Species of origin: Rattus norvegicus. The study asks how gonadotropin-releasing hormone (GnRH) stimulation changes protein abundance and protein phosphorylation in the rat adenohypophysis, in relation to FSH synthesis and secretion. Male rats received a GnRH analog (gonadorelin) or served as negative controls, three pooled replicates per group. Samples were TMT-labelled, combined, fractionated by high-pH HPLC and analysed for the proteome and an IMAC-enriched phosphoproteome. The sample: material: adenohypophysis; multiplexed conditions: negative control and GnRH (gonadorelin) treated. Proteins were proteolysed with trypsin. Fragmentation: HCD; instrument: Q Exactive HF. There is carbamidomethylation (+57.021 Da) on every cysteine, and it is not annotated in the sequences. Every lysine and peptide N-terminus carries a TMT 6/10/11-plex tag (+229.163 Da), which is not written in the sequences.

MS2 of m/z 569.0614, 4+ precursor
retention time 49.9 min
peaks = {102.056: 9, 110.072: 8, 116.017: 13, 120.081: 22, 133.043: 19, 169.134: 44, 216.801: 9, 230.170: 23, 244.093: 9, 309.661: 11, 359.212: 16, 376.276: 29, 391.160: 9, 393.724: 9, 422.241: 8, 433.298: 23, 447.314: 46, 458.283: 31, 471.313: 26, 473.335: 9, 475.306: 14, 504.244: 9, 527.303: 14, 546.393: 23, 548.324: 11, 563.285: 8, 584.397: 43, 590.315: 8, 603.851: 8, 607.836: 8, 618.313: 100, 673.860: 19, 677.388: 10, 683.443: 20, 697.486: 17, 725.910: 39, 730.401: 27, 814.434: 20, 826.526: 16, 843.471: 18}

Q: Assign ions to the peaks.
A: 376.276 y(1)+; 447.314 y(2)+; 683.443 y(4)+; 843.471 y(5)+; 422.241 y(5)++; 673.860 y(9)++; 730.401 y(10)++; 359.212 b(1)+; 458.283 b(2)+; 618.313 b(3)+; 814.434 b(5)+; 607.836 y(8)-NH3++; 590.315 a(3)+; 244.093 int DQ; 391.160 int DQF; 504.244 int LDQF; 102.056 imm. E; 110.072 imm. H; 120.081 imm. F; 133.043 imm. C(cam); 230.170 cleaved tag

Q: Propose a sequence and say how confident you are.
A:
  EVCPVLDQFLCHVAK (confidence 0.99)
Apparently also in the isolation window: LQLLEPFDKWDGK, 4+, precursor 569.84. Ions: 433.298 y(2)+; 471.313 b(2)+; 548.324 y(3)+; 584.397 b(3)+; 697.486 b(4)+; 826.526 b(5)+